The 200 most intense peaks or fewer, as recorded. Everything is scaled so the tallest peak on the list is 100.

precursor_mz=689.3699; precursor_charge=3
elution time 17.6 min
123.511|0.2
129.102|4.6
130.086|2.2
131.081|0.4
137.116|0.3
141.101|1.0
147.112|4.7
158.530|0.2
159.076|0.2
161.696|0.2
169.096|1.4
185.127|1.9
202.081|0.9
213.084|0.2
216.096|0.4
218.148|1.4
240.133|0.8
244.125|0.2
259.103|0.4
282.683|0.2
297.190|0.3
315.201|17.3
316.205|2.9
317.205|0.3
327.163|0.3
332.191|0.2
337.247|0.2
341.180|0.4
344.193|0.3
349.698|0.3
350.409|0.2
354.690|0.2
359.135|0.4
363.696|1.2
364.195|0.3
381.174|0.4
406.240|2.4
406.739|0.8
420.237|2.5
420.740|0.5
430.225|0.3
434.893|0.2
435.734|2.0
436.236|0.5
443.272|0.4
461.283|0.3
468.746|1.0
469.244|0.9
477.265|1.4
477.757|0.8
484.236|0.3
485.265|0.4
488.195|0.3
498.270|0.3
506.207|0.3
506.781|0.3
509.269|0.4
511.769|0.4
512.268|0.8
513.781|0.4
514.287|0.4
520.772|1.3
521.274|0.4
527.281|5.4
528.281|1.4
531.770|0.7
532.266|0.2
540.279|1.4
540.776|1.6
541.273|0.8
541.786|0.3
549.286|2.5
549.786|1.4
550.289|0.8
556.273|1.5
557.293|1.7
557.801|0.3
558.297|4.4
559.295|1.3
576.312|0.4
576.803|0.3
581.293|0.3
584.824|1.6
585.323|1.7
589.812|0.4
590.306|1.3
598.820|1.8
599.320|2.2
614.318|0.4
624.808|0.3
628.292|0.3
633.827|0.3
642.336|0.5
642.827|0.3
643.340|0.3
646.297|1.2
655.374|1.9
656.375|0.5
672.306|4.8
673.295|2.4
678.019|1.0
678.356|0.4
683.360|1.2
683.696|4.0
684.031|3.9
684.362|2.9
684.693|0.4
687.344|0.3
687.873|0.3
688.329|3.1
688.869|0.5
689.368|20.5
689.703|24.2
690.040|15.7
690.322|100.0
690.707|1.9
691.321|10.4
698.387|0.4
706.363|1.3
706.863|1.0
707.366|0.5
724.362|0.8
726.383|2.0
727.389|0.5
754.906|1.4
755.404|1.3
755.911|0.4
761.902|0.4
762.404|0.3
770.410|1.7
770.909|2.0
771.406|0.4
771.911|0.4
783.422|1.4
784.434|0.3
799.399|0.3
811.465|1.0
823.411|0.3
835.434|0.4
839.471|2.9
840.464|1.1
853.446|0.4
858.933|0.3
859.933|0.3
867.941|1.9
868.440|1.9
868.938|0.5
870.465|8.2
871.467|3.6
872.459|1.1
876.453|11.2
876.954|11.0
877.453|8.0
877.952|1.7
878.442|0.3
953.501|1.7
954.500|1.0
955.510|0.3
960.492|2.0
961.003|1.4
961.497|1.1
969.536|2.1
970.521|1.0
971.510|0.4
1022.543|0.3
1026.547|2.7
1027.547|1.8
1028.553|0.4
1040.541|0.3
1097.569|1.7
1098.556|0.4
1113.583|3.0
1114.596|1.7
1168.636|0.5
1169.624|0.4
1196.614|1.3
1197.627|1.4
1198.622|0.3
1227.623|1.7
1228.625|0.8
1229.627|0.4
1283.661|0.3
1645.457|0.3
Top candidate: GTKRDPALNSGVSQKPDPAK
Confidence in the match: firm
Next best: none found
Intensity explained: 62% | Cleavages seen: 16 of 19 | Measured neutral mass: 2065.088 Da
Explained peaks: 147.112 -> y1, 218.148 -> y2, 315.201 -> y3, 430.225 -> y4, 527.281 -> y5, 655.374 -> y6, 783.422 -> y7, 870.465 -> y8, 435.734 -> y8(2+), 969.536 -> y9, 485.265 -> y9(2+), 1026.547 -> y10, 513.781 -> y10(2+), 1113.583 -> y11, 557.293 -> y11(2+), 1227.623 -> y12, 614.318 -> y12(2+), 754.906 -> y15(2+), 159.076 -> b2, 443.272 -> b4, 558.297 -> b5, 726.383 -> b7, 363.696 -> b7(2+), 839.471 -> b8, 420.237 -> b8(2+), 953.501 -> b9, 477.265 -> b9(2+), 1040.541 -> b10, 520.772 -> b10(2+), 1097.569 -> b11, 549.286 -> b11(2+), 1196.614 -> b12, 598.820 -> b12(2+), 1283.661 -> b13, 642.336 -> b13(2+), 706.363 -> b14(2+), 770.410 -> b15(2+), 876.453 -> b17(2+), 960.492 -> b19(2+), 129.102 -> y1-18, 130.086 -> y1-17, 297.190 -> y3-18, 509.269 -> y5-18, 853.446 -> y8-17, 540.279 -> b5-18, 354.690 -> b7-18(2+), 468.746 -> b9-17(2+), 1022.543 -> b10-18, 511.769 -> b10-18(2+), 512.268 -> b10-17(2+), 540.776 -> b11-17(2+), 589.812 -> b12-18(2+), 590.306 -> b12-17(2+), 633.827 -> b13-17(2+), 761.902 -> b15-17(2+), 867.941 -> b17-17(2+), 131.081 -> a2, 698.387 -> a7, 1168.636 -> a12, 683.360 -> precursor-18(3+), 683.696 -> precursor-17(3+), 689.368 -> precursor(3+), 141.101 -> int(PA-28), 169.096 -> int(PA), 185.127 -> int(AL), 202.081 -> int(NS), 213.084 -> int(DP), 216.096 -> int(SQ), 259.103 -> int(NSG), 341.180 -> int(KPD), 344.193 -> int(SQK), 381.174 -> int(PDPA), 316.205 -> y3 isotope, 317.205 -> y3 2nd isotope, 364.195 -> b7(2+) isotope, 420.740 -> b8(2+) isotope, 436.236 -> y8(2+) isotope, 469.244 -> b9-17(2+) isotope, 514.287 -> y10(2+) isotope, 521.274 -> b10(2+) isotope, 528.281 -> y5 isotope, 541.273 -> b11-17(2+) isotope, 549.786 -> b11(2+) isotope, 550.289 -> b11(2+) 2nd isotope, 559.295 -> b5 isotope, 599.320 -> b12(2+) isotope, 656.375 -> y6 isotope, 684.031 -> precursor-17(3+) isotope, 684.362 -> precursor-17(3+) 2nd isotope, 684.693 -> precursor-17(3+) 3rd isotope, 689.703 -> precursor(3+) isotope, 690.040 -> precursor(3+) 2nd isotope, 706.863 -> b14(2+) isotope, 707.366 -> b14(2+) 2nd isotope, 727.389 -> b7 isotope, 755.404 -> y15(2+) isotope, 755.911 -> y15(2+) 2nd isotope, 762.404 -> b15-17(2+) isotope, 770.909 -> b15(2+) isotope, 771.406 -> b15(2+) 2nd isotope, 771.911 -> b15(2+) 3rd isotope, 868.440 -> b17-17(2+) isotope, 868.938 -> b17-17(2+) 2nd isotope, 871.467 -> y8 isotope, 876.954 -> b17(2+) isotope, 877.453 -> b17(2+) 2nd isotope, 877.952 -> b17(2+) 3rd isotope, 954.500 -> b9 isotope, 955.510 -> b9 2nd isotope, 1027.547 -> y10 isotope, 1028.553 -> y10 2nd isotope, 1114.596 -> y11 isotope, 1197.627 -> b12 isotope, 1198.622 -> b12 2nd isotope, 1228.625 -> y12 isotope, 1229.627 -> y12 2nd isotope

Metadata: Sample: Homo sapiens. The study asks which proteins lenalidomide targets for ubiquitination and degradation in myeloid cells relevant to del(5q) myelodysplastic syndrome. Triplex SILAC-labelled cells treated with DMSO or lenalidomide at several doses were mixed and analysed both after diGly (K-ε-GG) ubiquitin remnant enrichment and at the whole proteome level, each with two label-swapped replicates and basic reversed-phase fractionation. Conditions of this sample: extract: whole proteome; method: triplex SILAC (light/medium/heavy), basic reversed-phase fractionation, Q Exactive; silac mix: light lenalidomide 1 uM, medium lenalidomide 10 uM, heavy DMSO; fraction: 13. Digestion protease: trypsin. Fragmentation: HCD.